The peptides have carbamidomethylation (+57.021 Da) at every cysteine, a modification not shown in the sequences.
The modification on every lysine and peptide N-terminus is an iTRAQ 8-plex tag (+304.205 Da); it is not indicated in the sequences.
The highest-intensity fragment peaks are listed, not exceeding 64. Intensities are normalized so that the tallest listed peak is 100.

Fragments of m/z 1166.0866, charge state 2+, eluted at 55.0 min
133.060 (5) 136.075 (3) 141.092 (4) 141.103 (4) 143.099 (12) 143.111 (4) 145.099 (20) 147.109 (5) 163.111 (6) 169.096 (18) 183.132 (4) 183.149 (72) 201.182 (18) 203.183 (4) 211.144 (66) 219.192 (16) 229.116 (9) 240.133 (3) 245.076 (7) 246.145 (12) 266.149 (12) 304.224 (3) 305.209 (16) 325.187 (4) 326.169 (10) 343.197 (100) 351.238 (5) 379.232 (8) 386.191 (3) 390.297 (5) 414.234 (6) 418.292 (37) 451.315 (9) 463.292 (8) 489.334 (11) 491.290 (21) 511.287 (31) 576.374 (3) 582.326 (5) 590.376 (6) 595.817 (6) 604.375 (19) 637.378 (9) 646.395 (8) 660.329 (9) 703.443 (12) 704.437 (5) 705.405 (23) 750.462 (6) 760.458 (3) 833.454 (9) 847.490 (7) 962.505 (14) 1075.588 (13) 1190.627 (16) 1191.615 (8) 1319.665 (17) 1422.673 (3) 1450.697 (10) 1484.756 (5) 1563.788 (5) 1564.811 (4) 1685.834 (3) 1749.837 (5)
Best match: IATDQELDEMLADAPAPIN
Match confidence: near certain
Competing matches: none
Mods: only the fixed ones
Formula: C93[13C]7H163N24[15N]O36S
Precursor error: -1.4 ppm
Share of listed intensity explained: 68%
Bonds covered: 17 of 18
Source protein: Myosin regulatory light chain 2 (C7M84_013542, B7SNI3)
Position in protein: 65-83
Observed mass: 2330.159 Da
Identified fragments:
ion	m/z
y(3)	343.197
PI-CO internal	183.149
PI internal	211.144
b(1)	418.292
y(5)	511.287
b(4)	705.405
AP internal	169.096
b(9)	1319.665
whole tag	305.209
b(8)	1190.627
b(6)	962.505
b(7)	1075.588
PAP internal	266.149
y(2)	246.145
b(2)	489.334
y(3)-NH3	326.169
b(10)	1450.697
y(2)-NH3	229.116
b(5)	833.454
PAPI internal	379.232
DE internal	245.076
y(4)	414.234
b(3)	590.376
b(11)	1563.788
b(13)	1749.837
y(1)	133.060
a(1)	390.297
y(6)	582.326
y(3)-H2O	325.187
AP-CO internal	141.103
APA internal	240.133

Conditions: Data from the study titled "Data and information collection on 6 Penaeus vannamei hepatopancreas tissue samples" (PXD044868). The sample comes from Penaeus vannamei. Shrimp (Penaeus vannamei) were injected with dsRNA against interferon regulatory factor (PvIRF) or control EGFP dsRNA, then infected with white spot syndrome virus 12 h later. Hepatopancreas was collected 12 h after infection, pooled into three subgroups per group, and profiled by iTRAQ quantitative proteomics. Sample conditions: material: hepatopancreas; treatment: white spot syndrome virus infection; time: 12 h post infection. Digest: trypsin. Source instrument: Q Exactive HF.